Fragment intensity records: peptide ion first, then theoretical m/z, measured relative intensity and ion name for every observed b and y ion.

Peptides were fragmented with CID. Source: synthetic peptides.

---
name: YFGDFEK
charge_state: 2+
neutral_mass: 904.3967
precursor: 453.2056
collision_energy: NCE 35
Mz: [311.139, 368.160, 423.224, 483.187, 538.251, 595.272, 742.341]
rel_int: [320, 10, 30, 20, 10, 999, 110]
annotation: ["b2", "b3", "y3", "b4", "y4", "y5", "y6"]

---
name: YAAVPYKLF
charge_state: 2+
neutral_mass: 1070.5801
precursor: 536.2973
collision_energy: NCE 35
Mz: [166.086, 235.108, 279.170, 306.145, 334.194, 383.729, 397.216, 405.213, 407.265, 419.247, 453.758, 454.766, 502.266, 570.329, 665.329, 667.381, 766.450, 793.424, 837.487, 906.508, 908.524]
rel_int: [210, 110, 50, 210, 40, 40, 60, 519, 20, 30, 629, 170, 20, 10, 30, 999, 60, 130, 110, 350, 10]
annotation: ["y1", "b2", "y2", "b3", "y5^2+", "y6^2+", "b7^2+", "b4", "y3", "y7^2+", "b8^2+", "y8^2+", "b5", "y4", "b6", "y5", "y6", "b7", "y7", "b8", "y8"]

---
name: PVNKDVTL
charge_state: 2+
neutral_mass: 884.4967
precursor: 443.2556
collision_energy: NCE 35
Mz: [132.102, 197.128, 233.150, 311.171, 327.184, 332.218, 377.708, 394.729, 554.293, 575.340, 653.362, 689.383, 754.409, 788.451]
rel_int: [90, 250, 240, 70, 40, 40, 539, 20, 80, 60, 350, 999, 360, 170]
annotation: ["y1", "b2", "y2", "b3", "b6^2+", "y3", "b7^2+", "y7^2+", "b5", "y5", "b6", "y6", "b7", "y7"]

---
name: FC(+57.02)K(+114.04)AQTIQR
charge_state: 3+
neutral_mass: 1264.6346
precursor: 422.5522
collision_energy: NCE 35
Mz: [175.119, 208.634, 259.158, 275.626, 303.178, 308.106, 311.144, 323.188, 358.706, 375.174, 416.262, 479.775, 482.239, 517.309, 546.269, 550.244, 559.790, 621.281, 645.368, 716.405, 749.340, 850.388]
rel_int: [80, 50, 90, 40, 549, 300, 230, 80, 50, 430, 999, 460, 180, 979, 70, 120, 140, 120, 80, 10, 70, 30]
annotation: ["y1", "y3^2+", "y4^2+", "b3^2+", "y2", "b2", "b4^2+", "y5^2+", "y6^2+", "b5^2+", "y3", "y7^2+", "b7^2+", "y4", "b8^2+", "b3", "y8^2+", "b4", "y5", "y6", "b5", "b6"]

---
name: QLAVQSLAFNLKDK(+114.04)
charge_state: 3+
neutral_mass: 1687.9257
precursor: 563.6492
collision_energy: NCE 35
Mz: [188.595, 242.150, 252.642, 261.156, 309.184, 313.187, 366.206, 376.183, 412.255, 439.740, 475.259, 504.278, 531.801, 540.314, 575.317, 617.362, 627.346, 639.346, 657.382, 688.880, 714.896, 724.399, 731.405, 740.430, 780.941, 811.467, 878.473, 949.510, 958.536]
rel_int: [20, 60, 20, 170, 20, 10, 110, 100, 50, 300, 340, 340, 210, 170, 410, 220, 60, 999, 80, 290, 569, 350, 939, 70, 110, 90, 190, 110, 30]
annotation: ["y2^2+", "b2", "y3^2+", "y1", "y4^2+", "b3", "y5^2+", "y2", "b4", "y6^2+", "y7^2+", "y3", "y8^2+", "b5", "y9^2+", "y4", "b6", "y10^2+", "b12^2+", "y11^2+", "b13^2+", "y12^2+", "y5", "b7", "y13^2+", "b8", "y6", "y7", "b9"]

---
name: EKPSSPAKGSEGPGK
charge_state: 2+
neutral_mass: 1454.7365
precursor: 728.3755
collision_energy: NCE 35
Mz: [301.187, 358.208, 507.764, 529.262, 551.280, 599.807, 631.305, 655.323, 663.854, 759.400, 825.446, 927.489, 1014.521, 1098.543, 1101.553, 1155.564, 1198.606]
rel_int: [20, 60, 50, 20, 20, 999, 90, 40, 180, 40, 40, 190, 50, 60, 20, 30, 250]
annotation: ["y3", "y4", "y11^2+", "b5", "y12^2+", "y13^2+", "y7", "b14^2+", "y14^2+", "y8", "b8", "y10", "y11", "b11", "y12", "b12", "y13"]

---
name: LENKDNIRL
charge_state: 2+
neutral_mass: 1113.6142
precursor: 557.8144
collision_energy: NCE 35
Mz: [243.134, 288.203, 357.177, 357.674, 379.730, 401.287, 436.751, 485.272, 492.267, 501.272, 515.330, 600.299, 630.357, 714.342, 758.452, 827.426, 872.495, 1001.537]
rel_int: [140, 70, 40, 20, 90, 50, 999, 30, 450, 539, 230, 80, 500, 10, 150, 30, 250, 10]
annotation: ["b2", "y2", "b3", "b6^2+", "y6^2+", "y3", "y7^2+", "b4", "b8^2+", "y8^2+", "y4", "b5", "y5", "b6", "y6", "b7", "y7", "y8"]

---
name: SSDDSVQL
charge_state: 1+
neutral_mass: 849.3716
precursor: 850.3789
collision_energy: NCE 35
Mz: [260.160, 290.098, 359.229, 405.125, 446.261, 492.157, 561.288, 591.226, 676.315, 719.284]
rel_int: [102, 10, 82, 204, 61, 143, 41, 999, 61, 989]
annotation: ["y2", "b3", "y3", "b4", "y4", "b5", "y5", "b6", "y6", "b7"]

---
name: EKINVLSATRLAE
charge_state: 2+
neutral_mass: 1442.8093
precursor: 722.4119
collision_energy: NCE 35
Mz: [258.145, 332.182, 371.229, 428.250, 485.272, 488.283, 556.825, 584.340, 589.330, 593.843, 613.367, 648.885, 657.891, 660.367, 697.424, 747.400, 784.456, 855.493, 860.484, 956.541, 959.552, 1073.595, 1112.642, 1186.679, 1225.726]
rel_int: [50, 10, 130, 10, 30, 110, 80, 170, 180, 10, 190, 460, 190, 230, 130, 719, 50, 70, 999, 40, 180, 440, 60, 290, 20]
annotation: ["b2", "y3", "b3", "b8^2+", "b4", "y4", "b10^2+", "b5", "y5", "y11^2+", "b11^2+", "b12^2+", "y12^2+", "y6", "b6", "y7", "b7", "b8", "y8", "b9", "y9", "y10", "b10", "y11", "b11"]

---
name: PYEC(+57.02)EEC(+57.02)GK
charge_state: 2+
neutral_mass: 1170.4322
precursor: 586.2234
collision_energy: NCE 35
Mz: [204.134, 261.123, 364.165, 390.166, 391.644, 456.165, 493.208, 537.697, 550.197, 622.250, 679.239, 782.281, 808.282, 911.323, 968.312, 1025.334, 1074.387]
rel_int: [20, 220, 150, 150, 30, 10, 130, 110, 200, 120, 80, 490, 90, 999, 40, 40, 290]
annotation: ["y2", "b2", "y3", "b3", "y6^2+", "y7^2+", "y4", "y8^2+", "b4", "y5", "b5", "y6", "b6", "y7", "b7", "b8", "y8"]

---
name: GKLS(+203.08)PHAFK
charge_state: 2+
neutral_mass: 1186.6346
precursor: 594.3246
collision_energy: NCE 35
Mz: [186.124, 294.181, 299.208, 343.690, 365.218, 445.224, 447.738, 502.277, 521.272, 565.814, 599.330, 686.372, 823.431, 889.441, 894.468, 1002.525, 1041.536]
rel_int: [999, 110, 150, 20, 110, 30, 40, 90, 120, 490, 110, 210, 30, 200, 140, 440, 130]
annotation: ["b2", "y2", "b3", "b5^2+", "y3", "y6^2+", "b7^2+", "y4", "b8^2+", "y8^2+", "y5", "b5", "b6", "y6", "b7", "y7", "b8"]